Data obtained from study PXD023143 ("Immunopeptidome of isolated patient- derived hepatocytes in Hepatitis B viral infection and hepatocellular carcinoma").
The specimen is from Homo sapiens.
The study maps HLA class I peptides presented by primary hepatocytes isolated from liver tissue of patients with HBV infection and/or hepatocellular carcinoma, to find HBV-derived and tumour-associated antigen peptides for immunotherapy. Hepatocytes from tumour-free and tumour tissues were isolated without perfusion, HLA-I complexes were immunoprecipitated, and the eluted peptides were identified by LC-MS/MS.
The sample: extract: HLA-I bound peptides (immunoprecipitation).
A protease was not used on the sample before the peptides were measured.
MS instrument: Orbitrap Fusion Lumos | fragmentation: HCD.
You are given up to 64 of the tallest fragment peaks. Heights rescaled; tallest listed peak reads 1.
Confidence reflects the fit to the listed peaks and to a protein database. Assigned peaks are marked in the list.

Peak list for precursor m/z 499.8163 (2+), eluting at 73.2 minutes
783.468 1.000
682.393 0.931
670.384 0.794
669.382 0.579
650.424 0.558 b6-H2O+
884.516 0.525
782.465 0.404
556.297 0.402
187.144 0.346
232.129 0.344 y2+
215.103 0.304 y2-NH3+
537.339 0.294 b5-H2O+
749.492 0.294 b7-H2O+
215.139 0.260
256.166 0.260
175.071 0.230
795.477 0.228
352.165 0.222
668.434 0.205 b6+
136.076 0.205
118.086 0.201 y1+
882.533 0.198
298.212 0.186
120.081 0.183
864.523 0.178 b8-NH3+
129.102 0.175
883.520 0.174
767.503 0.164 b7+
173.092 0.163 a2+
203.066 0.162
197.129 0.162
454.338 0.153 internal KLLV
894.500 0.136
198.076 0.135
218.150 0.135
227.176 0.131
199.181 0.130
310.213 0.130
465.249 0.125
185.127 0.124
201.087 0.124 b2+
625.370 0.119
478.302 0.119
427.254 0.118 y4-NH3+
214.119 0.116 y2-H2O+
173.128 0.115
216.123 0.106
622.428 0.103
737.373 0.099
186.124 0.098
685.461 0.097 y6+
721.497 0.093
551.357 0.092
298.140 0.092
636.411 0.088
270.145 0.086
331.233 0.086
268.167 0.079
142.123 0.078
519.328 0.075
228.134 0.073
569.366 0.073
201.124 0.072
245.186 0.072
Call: EAIKLLVNV (secure, 99%)
Mods: none; Monoisotopic mass: 997.6172 Da; Explained intensity: 24%; Backbone bonds with an ion: 5 of 8; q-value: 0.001; From protein: Death effector domain-containing protein (DEDD, O75618); Residues: 288-296; Protein's organism: Homo sapiens; Measured neutral mass: 997.618 Da; Residues the ladder does not order: E1-A2, K4-L6